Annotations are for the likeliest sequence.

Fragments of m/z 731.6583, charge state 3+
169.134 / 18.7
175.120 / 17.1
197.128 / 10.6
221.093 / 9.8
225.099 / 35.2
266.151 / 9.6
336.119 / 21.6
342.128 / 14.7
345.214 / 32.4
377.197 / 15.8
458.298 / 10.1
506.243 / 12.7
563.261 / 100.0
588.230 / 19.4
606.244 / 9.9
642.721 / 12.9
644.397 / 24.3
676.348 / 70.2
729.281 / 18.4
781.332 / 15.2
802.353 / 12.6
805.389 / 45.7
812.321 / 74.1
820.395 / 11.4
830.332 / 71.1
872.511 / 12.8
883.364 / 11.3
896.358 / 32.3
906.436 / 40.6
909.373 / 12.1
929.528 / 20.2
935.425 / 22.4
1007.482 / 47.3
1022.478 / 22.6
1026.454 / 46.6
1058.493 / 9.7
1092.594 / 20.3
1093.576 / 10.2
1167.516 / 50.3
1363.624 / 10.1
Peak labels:
169.13	internal PV-28
175.12	y1
197.13	internal PV
225.10	b2
342.13	internal PED
377.20	y3
506.24	y4
563.26	y5
606.24	internal PEDYT
676.35	y6
729.28	b6
805.39	y7
812.32	b7-18
830.33	b7
906.44	y8
909.37	b8-18
1007.48	y9
1026.45	b9
1167.52	y10
1363.62	y12
Peptide matches: {"SHPEDYTPVC(cam)TTELGEMAR": 0.99}
PTMs: carbamidomethylation on C10 | Chemical formula: C91H141N25O34S2 | Theoretical neutral mass: 2191.9514 Da | Error: +0.8 ppm | Share of listed intensity explained: 68% | Bonds covered: 12 of 18 | Taxon: Sordaria macrospora | Neutral mass: 2191.953 Da | Order not shown by the fragments: S1-H2, P3-Y6, P8-V9, M17-A18

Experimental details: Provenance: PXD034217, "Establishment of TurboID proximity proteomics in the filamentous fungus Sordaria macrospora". The specimen is from Sordaria macrospora. Experimental condition: material: mycelium; medium: Sordaria Westergaard's medium with 50 nM biotin and 40 mg/L arginine; time: 4 days growth; treatment: biotin boost 10 µM, 30 min; extract: biotin affinity purification (Strep-Tactin). The digest was prepared with trypsin. The peptides were measured on Q Exactive HF. Peaks come from MaxQuant's processed lists, in which most multiply charged fragments are given as 1+.